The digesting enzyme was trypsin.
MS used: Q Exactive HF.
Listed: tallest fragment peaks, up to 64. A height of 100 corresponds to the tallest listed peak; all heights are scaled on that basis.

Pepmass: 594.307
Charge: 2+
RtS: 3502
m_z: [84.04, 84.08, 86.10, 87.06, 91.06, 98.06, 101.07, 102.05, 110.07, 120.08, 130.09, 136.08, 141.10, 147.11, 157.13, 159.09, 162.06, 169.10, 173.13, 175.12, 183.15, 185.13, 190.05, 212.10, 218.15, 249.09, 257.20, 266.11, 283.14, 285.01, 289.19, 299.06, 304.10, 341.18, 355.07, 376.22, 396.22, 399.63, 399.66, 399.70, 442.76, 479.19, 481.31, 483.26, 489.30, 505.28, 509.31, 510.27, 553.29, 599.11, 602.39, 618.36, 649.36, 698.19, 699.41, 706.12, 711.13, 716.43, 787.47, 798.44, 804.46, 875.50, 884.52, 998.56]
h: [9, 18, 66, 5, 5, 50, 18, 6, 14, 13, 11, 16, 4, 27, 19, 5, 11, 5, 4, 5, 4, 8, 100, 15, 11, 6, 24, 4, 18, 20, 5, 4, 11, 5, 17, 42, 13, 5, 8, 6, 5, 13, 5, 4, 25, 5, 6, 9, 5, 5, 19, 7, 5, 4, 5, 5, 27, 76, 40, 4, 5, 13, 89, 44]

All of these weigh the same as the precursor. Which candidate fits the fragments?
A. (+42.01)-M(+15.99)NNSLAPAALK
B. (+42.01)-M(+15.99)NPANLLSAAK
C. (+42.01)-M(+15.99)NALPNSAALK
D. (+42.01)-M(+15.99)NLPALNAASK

Result: B, (+42.01)-M(+15.99)NPANLLSAAK.

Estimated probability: 99%
Peak identities: 147.11 y1 | 218.15 y2 | 289.19 y3 | 376.22 y4 | 489.30 y5 | 602.39 y6 | 716.43 y7 | 787.47 y8 | 884.52 y9 | 442.76 y9^2+ | 998.56 y10 | 190.05 b1 | 304.10 b2 | 130.09 y1-NH3 | 699.41 y7-NH3 | 162.06 a1 | 141.10 int(PA-CO) | 169.10 int(PA) | 212.10 int(NP) | 283.14 int(NPA) | 396.22 int(PANL) | 509.31 int(PANLL) | 84.08 immonium K-NH3 | 86.10 immonium L/I | 87.06 immonium N